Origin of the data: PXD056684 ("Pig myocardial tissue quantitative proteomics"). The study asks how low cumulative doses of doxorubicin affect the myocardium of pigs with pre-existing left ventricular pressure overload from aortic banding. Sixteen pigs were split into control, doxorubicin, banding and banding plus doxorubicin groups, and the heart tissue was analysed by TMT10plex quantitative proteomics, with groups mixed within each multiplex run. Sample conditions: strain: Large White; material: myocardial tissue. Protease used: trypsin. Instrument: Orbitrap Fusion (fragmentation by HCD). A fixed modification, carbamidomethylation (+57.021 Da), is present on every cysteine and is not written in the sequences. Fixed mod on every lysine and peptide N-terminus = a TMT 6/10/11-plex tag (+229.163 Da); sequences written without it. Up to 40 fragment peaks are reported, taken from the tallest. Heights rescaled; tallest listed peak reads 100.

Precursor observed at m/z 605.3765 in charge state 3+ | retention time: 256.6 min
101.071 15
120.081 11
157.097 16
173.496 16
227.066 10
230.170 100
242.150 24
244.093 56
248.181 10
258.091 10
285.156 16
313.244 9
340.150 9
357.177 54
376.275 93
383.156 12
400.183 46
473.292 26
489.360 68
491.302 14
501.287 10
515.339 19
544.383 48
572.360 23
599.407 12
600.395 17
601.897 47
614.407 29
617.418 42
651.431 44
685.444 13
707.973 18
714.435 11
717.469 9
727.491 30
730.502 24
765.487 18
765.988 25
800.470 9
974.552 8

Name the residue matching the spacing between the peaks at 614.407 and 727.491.
Observed difference: 113.084. Matching residue: leucine or isoleucine (L/I). Residue mass: 113.084.

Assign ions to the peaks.
| m/z | ion |
|---|---|
| 230.170 | tag ion |
| 376.275 | y1 |
| 727.491 | b5 |
| 614.407 | b4 |
| 473.292 | y2-H2O |
| 515.339 | b3 |
| 491.302 | y2 |
| 717.469 | y4 |
| 974.552 | y6 |

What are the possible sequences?
TIAVLLPCLLDK [confident]

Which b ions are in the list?
b3, b4 and b5.